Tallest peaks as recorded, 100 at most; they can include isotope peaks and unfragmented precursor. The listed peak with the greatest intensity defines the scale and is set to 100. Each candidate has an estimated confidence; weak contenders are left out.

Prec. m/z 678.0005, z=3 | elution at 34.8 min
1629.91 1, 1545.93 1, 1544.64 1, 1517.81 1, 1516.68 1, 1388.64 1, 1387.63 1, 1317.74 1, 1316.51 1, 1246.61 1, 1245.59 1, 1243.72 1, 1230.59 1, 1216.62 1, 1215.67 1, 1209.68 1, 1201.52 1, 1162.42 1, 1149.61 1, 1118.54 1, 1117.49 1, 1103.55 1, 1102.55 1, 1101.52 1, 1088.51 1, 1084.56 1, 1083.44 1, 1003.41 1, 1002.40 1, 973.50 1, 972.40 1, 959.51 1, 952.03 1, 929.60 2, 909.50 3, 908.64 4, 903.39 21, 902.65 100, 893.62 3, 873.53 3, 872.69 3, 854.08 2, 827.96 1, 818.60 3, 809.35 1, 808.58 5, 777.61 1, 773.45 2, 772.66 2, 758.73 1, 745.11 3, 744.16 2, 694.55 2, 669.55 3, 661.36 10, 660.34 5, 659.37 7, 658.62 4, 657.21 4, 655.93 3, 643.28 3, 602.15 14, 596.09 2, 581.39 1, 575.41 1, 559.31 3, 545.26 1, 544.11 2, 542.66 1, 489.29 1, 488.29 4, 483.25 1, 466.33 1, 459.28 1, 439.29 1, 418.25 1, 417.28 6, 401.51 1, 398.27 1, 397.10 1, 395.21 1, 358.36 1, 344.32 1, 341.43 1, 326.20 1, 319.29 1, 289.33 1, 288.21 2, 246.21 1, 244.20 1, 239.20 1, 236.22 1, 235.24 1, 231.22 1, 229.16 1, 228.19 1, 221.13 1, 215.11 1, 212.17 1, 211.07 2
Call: [Acetyl]-SVPAFIDVTEEDQAAELR
Probability correct: 0.99
PTMs: acetylation on the N-terminus; Formula: C88H138N22O33; Theoretical neutral mass: 2030.9797 Da; Precursor mass error: +0.0 ppm; Intensity explained: 53%; Cleavages seen: 9 of 17; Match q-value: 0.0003; Neutral mass: 2030.980 Da
Peak assignments:
211.07,b2-H2O
288.21,y2
417.28,y3
418.25,y3 isotope
488.29,y4
489.29,y4 isotope
559.31,y5
657.21,b6
669.55,y6-H2O
745.11,y13 2+
808.58,b15 2+
818.60,y14 2+
893.62,y16-H2O 2+
902.65,y16 2+
929.60,b17 2+

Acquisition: The sample derives from Xenopus laevis. The sample: material: oocytes; extract: glutathione pull-down, in-gel tryptic digest. For digestion, trypsin was used. The instrument was LTQ Orbitrap Velos. Fragments were measured at unit resolution, so match them within 0.5 m/z.